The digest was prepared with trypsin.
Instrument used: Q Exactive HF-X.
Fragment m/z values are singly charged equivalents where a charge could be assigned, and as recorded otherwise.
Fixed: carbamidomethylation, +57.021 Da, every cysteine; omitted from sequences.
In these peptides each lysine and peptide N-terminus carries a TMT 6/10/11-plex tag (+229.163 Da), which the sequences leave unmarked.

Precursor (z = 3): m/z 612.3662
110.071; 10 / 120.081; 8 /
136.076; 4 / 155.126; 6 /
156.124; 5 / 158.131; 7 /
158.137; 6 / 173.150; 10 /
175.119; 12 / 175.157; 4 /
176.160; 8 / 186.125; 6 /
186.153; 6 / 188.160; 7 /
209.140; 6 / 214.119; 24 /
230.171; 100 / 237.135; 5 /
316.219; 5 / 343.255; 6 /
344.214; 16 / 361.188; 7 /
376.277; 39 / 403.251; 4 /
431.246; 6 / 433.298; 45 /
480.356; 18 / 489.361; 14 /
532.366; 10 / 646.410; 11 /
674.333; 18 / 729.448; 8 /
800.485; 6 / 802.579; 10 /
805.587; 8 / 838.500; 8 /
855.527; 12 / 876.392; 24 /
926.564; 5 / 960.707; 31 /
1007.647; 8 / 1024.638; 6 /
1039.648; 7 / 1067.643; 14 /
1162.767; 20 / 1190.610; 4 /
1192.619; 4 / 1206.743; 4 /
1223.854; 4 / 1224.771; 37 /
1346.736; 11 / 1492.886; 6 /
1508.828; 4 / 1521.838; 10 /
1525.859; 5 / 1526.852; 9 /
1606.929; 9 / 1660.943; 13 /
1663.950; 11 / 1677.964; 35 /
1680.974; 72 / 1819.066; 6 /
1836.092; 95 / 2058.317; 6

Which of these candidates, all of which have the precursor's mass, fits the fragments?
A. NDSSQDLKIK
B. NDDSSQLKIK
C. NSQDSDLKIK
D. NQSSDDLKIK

C (NSQDSDLKIK).

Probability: 0.99
Assigned peaks: intact tag 230.171, y1 376.277, b6 876.392, y4^2+ 480.356, b4 674.333, b1 344.214, y2 489.361, b8 1346.736, b2 431.246, a1 316.219, a2 403.251